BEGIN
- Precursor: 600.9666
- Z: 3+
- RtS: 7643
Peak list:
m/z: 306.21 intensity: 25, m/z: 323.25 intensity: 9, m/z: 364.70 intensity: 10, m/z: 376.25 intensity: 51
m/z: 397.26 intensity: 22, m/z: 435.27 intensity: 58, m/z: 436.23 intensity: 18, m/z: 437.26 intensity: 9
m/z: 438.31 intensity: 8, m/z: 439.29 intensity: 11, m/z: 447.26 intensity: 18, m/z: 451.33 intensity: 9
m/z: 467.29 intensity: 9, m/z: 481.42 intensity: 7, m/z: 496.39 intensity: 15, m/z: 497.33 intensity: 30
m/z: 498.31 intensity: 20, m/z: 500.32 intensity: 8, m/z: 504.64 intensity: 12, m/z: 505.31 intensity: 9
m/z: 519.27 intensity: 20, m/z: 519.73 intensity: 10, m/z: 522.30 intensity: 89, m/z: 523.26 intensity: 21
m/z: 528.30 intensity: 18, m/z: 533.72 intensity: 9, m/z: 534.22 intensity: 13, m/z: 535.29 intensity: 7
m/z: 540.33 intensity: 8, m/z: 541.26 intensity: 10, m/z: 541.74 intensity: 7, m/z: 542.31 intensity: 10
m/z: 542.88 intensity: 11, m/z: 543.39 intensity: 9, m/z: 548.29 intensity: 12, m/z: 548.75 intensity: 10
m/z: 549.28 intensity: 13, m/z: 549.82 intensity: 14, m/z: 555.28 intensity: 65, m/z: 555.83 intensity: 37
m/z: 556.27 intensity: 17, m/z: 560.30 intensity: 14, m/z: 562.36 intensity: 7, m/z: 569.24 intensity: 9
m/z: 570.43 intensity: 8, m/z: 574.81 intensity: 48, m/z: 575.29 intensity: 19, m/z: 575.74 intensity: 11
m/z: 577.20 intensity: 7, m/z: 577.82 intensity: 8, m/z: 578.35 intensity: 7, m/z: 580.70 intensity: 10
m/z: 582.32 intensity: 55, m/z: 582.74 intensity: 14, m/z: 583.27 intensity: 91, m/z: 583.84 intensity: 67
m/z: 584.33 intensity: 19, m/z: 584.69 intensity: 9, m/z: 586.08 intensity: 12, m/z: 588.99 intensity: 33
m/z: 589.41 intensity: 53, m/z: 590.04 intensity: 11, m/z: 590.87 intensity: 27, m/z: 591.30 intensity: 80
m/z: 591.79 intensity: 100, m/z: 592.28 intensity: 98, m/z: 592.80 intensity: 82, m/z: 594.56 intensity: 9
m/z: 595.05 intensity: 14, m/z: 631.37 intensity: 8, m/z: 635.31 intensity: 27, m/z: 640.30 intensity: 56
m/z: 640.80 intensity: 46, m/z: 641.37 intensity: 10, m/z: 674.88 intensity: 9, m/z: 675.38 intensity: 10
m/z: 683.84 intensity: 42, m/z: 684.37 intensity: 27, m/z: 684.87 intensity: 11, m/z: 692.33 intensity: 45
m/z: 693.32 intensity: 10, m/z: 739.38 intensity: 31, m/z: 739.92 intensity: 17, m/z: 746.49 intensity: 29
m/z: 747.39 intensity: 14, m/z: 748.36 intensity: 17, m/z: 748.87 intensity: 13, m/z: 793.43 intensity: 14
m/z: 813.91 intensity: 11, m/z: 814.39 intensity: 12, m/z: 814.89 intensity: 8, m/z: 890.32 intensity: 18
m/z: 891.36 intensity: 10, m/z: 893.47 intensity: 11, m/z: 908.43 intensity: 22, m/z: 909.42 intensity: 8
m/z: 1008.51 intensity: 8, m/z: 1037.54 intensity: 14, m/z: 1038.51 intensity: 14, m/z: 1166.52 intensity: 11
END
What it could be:
1. [iTRAQ8plex]-APSWFDTGLSEMR | confident
Molecular formula: C73[13C]7H121N20[15N]O24S
Monoisotopic mass: 1799.8819 Da
Precursor error: -2.2 ppm
Intensity explained: 38%
Bonds covered: 11 of 12
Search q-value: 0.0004
From protein: Alpha-crystallin B chain (CRYAB, P02511)
Taxon: Homo sapiens
Residues the ladder does not order: P2-S3
Interpreted peaks:
y4	522.30
b8 2+	583.84
b7 2+	555.28
y3	435.27
b9 2+	640.30
b1	376.25
b8-H2O 2+	574.81
y6	692.33
b10 2+	683.84
b11-H2O 2+	739.38
b4	746.49
y5	635.31
y2	306.21
y7 2+	397.26
y8	908.43
y4 iso1	523.26
y9 2+	528.30
y3 iso1	436.23
b11 2+	748.36
y7	793.43
b4 iso1	747.39
b3	560.30
b5	893.47
b12 2+	813.91
b8	1166.52
y6 iso1	693.32
y8 iso1	909.42
b9-H2O 2+	631.37
b6	1008.51

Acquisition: The specimen is from Homo sapiens. Sample conditions: material: brain frontal lobe extract; clinical group: non-dementia postmortem; extract: streptavidin affinity capture eluate with biotinylated somatostatin peptide baits; mixed baits: SST28, SST14, SST14Δ7–10 control. Digestion of the proteins employed trypsin. Precursors were fragmented using CID; instrument: Orbitrap Fusion ETD. The fragment scans are low resolution (about ±0.5 m/z).